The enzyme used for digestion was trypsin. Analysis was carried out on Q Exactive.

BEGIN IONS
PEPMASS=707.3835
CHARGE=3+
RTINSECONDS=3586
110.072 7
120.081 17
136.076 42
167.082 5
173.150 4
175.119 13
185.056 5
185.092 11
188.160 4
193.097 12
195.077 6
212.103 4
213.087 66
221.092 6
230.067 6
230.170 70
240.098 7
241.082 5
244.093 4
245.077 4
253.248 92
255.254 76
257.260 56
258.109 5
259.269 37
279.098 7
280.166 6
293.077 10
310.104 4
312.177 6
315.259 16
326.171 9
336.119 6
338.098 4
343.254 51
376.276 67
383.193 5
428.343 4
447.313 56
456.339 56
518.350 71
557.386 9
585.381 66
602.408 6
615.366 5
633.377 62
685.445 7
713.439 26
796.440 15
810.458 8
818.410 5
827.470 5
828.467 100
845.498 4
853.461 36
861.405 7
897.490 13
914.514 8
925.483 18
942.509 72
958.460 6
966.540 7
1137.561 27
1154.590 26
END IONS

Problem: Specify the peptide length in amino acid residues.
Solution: A total of 15 residues.

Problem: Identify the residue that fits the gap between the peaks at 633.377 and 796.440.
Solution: The gap equals 163.063 and corresponds to tyrosine (Y), which has a residue mass of 163.063.

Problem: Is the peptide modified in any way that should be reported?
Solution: Yes, list a TMT 6/10/11-plex tag on the N-terminus and a TMT 6/10/11-plex tag on K15.

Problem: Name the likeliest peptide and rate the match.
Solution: [TMT6plex]-LLEQDNPDLGYDAAK[TMT6plex], 99%

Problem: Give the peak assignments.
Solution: 136.08 is immonium Y | 185.09 is internal PD-CO | 193.10 is internal GY-CO | 212.10 is internal NP | 213.09 is internal PD | 221.09 is internal GY | 230.17 is tag ion | 240.10 is internal EQ-H2O | 244.09 is internal QD | 258.11 is internal EQ | 279.10 is internal YD | 315.26 is a1 | 326.17 is internal PDL | 336.12 is internal GYD | 343.25 is b1 | 376.28 is y1 | 383.19 is internal PDLG | 428.34 is a2 | 447.31 is y2 | 456.34 is b2 | 518.35 is y3 | 557.39 is a3 | 585.38 is b3 | 615.37 is y4-H2O | 633.38 is y4 | 685.45 is a4 | 713.44 is b4 | 796.44 is y5 | 810.46 is b5-H2O | 828.47 is b5 | 853.46 is y6 | 914.51 is a6 | 925.48 is b6-NH3 | 942.51 is b6 | 966.54 is y7 | 1137.56 is b8-NH3 | 1154.59 is b8

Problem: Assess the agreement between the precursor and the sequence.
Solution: From the calculated m/z, 707.3807, an error of +3.9 ppm follows.

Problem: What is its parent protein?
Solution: Chaperonin CPN60-2, mitochondrial (KIW84_064624, A0A9D5ABC0, Pisum sativum), residues 500 to 514; it is shared, with other genes numbering 1.

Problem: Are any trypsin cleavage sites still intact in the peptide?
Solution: None present.